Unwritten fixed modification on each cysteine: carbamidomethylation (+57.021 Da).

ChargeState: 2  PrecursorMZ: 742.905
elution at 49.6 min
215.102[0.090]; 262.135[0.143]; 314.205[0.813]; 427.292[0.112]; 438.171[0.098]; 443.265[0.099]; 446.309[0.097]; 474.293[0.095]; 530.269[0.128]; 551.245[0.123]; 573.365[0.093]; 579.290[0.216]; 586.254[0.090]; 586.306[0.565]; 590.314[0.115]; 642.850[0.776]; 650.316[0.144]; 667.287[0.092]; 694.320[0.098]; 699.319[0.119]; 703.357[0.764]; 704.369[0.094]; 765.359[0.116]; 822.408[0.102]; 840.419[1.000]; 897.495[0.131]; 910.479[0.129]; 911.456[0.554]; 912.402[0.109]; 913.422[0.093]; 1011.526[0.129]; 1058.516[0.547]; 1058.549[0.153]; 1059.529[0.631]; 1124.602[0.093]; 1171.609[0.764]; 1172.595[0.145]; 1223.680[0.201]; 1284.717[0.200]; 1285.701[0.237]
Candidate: TVILFAHNDLVDK
Confidence: 99%
Other contenders: none found
Modified residues: none | Monoisotopic mass: 1483.8035 Da | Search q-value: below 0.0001 | Source protein: DNA replication licensing factor MCM4 (MCM4, P33991) | Neutral mass: 1483.795 Da | Termini: one end was not made by the enzyme
Ion assignments: 215.102 (internal-VD); 262.135 (y2); 314.205 (b3); 427.292 (b4); 438.171 (internal-AHND); 474.293 (y4); 586.306 (y10++); 642.850 (y11++); 703.357 (y6); 822.408 (y7-H2O); 840.419 (y7); 911.456 (y8); 1011.526 (b9); 1058.516 (y9); 1124.602 (b10); 1171.609 (y10); 1223.680 (b11); 1284.717 (y11)

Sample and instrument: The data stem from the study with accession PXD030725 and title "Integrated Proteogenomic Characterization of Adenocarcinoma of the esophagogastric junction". The sample is from Homo sapiens. Sample conditions: material: esophagogastric junction tissue. Digestion protease: trypsin. Tandem mass spectra were obtained on autoflex.